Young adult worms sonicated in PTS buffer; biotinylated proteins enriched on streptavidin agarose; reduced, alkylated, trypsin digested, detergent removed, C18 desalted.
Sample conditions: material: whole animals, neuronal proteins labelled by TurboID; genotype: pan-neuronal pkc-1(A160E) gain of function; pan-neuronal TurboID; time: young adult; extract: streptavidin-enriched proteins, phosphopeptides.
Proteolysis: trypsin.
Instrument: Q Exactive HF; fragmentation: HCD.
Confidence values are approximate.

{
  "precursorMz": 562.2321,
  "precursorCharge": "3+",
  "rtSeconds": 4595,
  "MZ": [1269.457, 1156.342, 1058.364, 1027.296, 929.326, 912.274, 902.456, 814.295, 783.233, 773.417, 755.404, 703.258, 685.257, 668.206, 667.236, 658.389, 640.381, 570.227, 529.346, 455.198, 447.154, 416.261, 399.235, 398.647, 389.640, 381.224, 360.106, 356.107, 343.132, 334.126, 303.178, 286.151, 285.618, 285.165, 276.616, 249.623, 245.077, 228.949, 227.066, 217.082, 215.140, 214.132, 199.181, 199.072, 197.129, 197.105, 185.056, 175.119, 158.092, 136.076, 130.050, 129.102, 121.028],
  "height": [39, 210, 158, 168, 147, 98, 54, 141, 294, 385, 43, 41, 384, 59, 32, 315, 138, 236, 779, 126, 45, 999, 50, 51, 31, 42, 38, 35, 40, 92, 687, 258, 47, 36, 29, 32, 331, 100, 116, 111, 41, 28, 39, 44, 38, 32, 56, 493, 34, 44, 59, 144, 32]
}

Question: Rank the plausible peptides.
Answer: {"GRGS[Phospho]DDDEDELLQR": "almost certain"}

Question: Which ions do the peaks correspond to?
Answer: 158.092: y1-NH3; 175.119: y1; 197.105: b2-NH3; 214.132: b2; 217.082: DE-CO internal; 227.066: DE-H2O internal; 245.077: DE internal; 285.165: y2-H2O; 285.618: b6-H3PO4^2; 286.151: y2-NH3; 303.178: y2; 343.132: b7-H3PO4^2; 360.106: DDE internal; 399.235: y3-NH3; 416.261: y3; 455.198: b5-H3PO4; 529.346: y4; 570.227: b6-H3PO4; 640.381: y5-H2O; 658.389: y5; 668.206: b6; 685.257: b7-H3PO4; 755.404: y6-H2O; 773.417: y6; 783.233: b7; 814.295: b8-H3PO4; 902.456: y7; 912.274: b8; 929.326: b9-H3PO4; 1027.296: b9; 1058.364: b10-H3PO4; 1156.342: b10